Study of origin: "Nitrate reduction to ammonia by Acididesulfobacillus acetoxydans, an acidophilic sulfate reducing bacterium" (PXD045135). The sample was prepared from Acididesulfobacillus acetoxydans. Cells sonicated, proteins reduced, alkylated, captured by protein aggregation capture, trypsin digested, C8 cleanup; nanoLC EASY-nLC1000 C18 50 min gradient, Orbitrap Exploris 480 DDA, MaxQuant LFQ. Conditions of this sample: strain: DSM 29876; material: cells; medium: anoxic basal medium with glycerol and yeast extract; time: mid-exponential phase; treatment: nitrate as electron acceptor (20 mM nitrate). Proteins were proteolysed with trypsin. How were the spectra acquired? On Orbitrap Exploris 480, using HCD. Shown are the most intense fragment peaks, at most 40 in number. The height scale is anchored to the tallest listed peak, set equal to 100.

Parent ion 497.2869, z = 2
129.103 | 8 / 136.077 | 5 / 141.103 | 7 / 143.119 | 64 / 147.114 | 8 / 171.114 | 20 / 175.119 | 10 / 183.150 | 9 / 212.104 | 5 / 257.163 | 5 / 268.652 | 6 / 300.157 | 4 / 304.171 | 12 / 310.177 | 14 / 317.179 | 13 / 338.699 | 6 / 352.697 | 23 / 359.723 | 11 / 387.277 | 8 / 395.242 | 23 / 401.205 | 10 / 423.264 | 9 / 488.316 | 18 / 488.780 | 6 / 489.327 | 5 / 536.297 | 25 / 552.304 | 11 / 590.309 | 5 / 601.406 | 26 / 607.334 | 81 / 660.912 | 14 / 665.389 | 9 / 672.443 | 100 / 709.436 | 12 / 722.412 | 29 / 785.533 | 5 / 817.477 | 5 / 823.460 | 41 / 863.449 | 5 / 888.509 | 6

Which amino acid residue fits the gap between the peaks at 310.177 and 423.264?
Subtraction gives 113.087, which matches the residue mass of leucine or isoleucine (L/I) (113.084).

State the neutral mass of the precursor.
992.559 Da, which is the difference m/z − 1.00728 multiplied by 2.

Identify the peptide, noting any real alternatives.
GLTGLEIYK
Confidence: 99%
Alternative assignments: none found

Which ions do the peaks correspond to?
y1-H2O = 129.103, immonium Y = 136.077, a2 = 143.119, y1 = 147.114, b2 = 171.114, internal GLE = 300.157, y2 = 310.177, internal TGLE = 401.205, y3 = 423.264, y4 = 552.304, y5 = 665.389, y6 = 722.412, y7 = 823.460
Apparently also in the isolation window: APARPNPIALTLVR (3+, m/z 496.97): y1 = 175.119, y5 = 601.406, b6 = 607.334, y6 = 672.443, y7 = 785.533, b8 = 817.477, b9 = 888.509